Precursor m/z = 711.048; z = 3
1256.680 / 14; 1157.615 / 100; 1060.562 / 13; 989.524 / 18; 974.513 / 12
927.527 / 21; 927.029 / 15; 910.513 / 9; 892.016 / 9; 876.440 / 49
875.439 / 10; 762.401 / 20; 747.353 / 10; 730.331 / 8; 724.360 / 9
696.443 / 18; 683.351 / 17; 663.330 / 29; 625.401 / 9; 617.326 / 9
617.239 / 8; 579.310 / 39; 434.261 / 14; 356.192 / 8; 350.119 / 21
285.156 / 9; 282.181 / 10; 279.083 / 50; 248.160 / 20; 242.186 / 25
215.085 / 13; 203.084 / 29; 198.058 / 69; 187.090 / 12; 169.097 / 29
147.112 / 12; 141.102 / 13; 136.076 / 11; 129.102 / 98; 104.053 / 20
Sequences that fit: {"M[Oxidation]MANGILKVPAINVNDSVTK": 0.55, "MM[Oxidation]ANGILKVPAINVNDSVTK": 0.45}
These differ only in where the modification sits.
Observed mass: 2130.122 Da
Ions assigned, taking the likeliest candidate: 104.053 imm. M | 129.102 y1-H2O | 141.102 internal-PA-CO | 147.112 y1 | 169.097 internal-PA | 203.084 internal-MA | 215.085 b2-CH4SO | 242.186 internal-LK | 248.160 y2 | 279.083 b2 | 282.181 internal-PAI | 285.156 internal-NGI | 350.119 b3 | 356.192 internal-ANGI | 434.261 y4 | 579.310 y11++ | 617.239 b6-NH3 | 663.330 y6 | 683.351 b7-CH4SO | 730.331 b7-NH3 | 747.353 b7 | 762.401 y7 | 875.439 b8 | 876.440 y8 | 910.513 b9-CH4SO | 927.029 y18++ | 927.527 y18++ isotope | 974.513 b9 | 989.524 y9 | 1060.562 y10 | 1157.615 y11 | 1256.680 y12

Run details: This one is from Homo sapiens. Peptides were generated by digestion with trypsin. The fragmentation method was HCD.